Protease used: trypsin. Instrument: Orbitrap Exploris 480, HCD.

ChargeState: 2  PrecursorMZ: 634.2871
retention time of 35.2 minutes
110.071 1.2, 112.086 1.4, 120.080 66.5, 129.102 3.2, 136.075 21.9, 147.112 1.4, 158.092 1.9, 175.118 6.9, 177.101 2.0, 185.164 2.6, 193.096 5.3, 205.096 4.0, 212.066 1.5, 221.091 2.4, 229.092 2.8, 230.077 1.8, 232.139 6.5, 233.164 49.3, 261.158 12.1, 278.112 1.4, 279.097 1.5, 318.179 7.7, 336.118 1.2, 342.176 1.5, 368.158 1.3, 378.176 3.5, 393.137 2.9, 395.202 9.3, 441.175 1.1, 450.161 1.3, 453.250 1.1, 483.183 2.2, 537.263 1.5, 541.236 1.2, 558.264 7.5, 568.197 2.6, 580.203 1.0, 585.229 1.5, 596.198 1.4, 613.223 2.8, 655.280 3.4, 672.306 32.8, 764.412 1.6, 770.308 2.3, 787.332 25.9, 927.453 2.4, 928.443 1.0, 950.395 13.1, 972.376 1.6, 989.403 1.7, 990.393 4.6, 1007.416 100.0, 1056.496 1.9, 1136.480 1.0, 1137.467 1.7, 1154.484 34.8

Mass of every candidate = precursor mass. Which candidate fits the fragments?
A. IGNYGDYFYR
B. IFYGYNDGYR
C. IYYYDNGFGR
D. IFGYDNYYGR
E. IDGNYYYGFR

D; IFGYDNYYGR. Counting the matched b and y ions gives 2 for A, 6 for B, 3 for C, 11 for D and 2 for E.

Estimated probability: 0.99
Fragment annotation: y8 at 1007.416, F immonium at 120.080, a2 at 233.164, y9 at 1154.484, y5 at 672.306, y6 at 787.332, Y immonium at 136.075, y7 at 950.395, b2 at 261.158, y3 at 395.202, b3 at 318.179, y4 at 558.264, y1 at 175.118, y2 at 232.139, internal GY-CO at 193.096, y8-NH3 at 990.393, internal FG at 205.096, y3-NH3 at 378.176, y5-NH3 at 655.280, internal YDN at 393.137, internal GY at 221.091, y6-NH3 at 770.308, internal FGYD at 483.183, internal FG-CO at 177.101, y1-NH3 at 158.092, internal DN at 230.077, y8-H2O at 989.403, y9-NH3 at 1137.467, internal YD at 279.097, R-NH3 immonium at 112.086, internal NY at 278.112, internal GYDN at 450.161, internal FGY at 368.158, y4-NH3 at 541.236, internal GYD at 336.118, internal NYY at 441.175, y9-H2O at 1136.480